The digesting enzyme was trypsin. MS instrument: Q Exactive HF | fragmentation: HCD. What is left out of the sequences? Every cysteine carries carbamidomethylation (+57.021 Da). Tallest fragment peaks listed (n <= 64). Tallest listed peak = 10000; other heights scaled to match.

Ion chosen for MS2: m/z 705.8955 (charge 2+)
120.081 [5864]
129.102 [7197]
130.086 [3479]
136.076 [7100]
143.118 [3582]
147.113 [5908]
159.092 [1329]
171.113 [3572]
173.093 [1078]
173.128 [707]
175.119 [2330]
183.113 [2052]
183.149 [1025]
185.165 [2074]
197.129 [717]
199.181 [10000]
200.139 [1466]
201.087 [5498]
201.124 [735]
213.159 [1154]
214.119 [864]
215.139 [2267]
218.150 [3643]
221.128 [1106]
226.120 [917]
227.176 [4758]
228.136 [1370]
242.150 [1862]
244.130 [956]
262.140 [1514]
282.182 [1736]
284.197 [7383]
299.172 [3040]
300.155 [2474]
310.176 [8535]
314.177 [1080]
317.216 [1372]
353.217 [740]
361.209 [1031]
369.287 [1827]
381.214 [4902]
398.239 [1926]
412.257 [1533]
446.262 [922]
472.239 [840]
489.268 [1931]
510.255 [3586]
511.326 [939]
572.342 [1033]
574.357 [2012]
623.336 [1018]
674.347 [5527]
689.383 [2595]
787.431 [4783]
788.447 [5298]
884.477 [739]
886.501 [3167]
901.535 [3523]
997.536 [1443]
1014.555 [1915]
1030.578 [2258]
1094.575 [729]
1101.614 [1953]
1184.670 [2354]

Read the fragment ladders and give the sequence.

Precursor (2+) at m/z 705.8955: neutral mass 1409.776 Da.

We read the y series from the C-terminus, starting from water plus a proton (19.018):
y1 147.113: +128.095 = K
y2 218.150: +71.037 = A
y3 317.216: +99.066 = V
y4 446.262: +129.046 = E
y5 574.357: +128.095 = K
y6 689.383: +115.026 = D
y7 788.447: +99.064 = V
y8 901.535: +113.088 = L/I
y9 1030.578: +129.043 = E
y10 1101.614: +71.036 = A
The whole peptide (MH+) lies 309.17 above the last y ion, matching an unread stretch

Series: b; read from: N-terminus; start: a proton (1.007):
b(n) 310.176: +309.169 = an unread stretch
b(n) 381.214: +71.038 = A
b(n) 510.255: +129.041 = E
b(n) 623.336: +113.081 = L/I
b(n) 1094.575: +471.239 = an unread stretch
MH+ less water exceeds the last b ion by 298.20, corresponding to an unread stretch

Result: [309.169]AELVDKEVAK, incomplete where a mass is shown. L is written for L/I.

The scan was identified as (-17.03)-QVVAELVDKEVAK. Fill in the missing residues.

309.169: (-17.03)-QVV, 309.169 by calculation
Total: 1409.777 Da calculated, 1409.776 Da from the precursor.

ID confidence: very strong
Fragment assignments: 129.102 (y1-H2O) | 130.086 (y1-NH3) | 147.113 (y1) | 183.113 (a2) | 200.139 (y2-H2O) | 201.124 (y2-NH3) | 218.150 (y2) | 282.182 (a3) | 300.155 (int. VAE) | 310.176 (b3) | 317.216 (y3) | 353.217 (a4) | 381.214 (b4) | 446.262 (y4) | 472.239 (int. VDKE) | 510.255 (b5) | 574.357 (y5) | 623.336 (b6) | 689.383 (y6) | 788.447 (y7) | 901.535 (y8) | 1030.578 (y9) | 1094.575 (b10) | 1101.614 (y10)
Probable second peptide in the scan: ILGLQVIGQGAVDK/2 at m/z 705.92, with 227.176 (b2) | 262.140 (y2) | 284.197 (b3) | 361.209 (y3) | 489.268 (y5) | 674.347 (y7) | 787.431 (y8) | 886.501 (y9) | 1014.555 (y10) | 1184.670 (y12)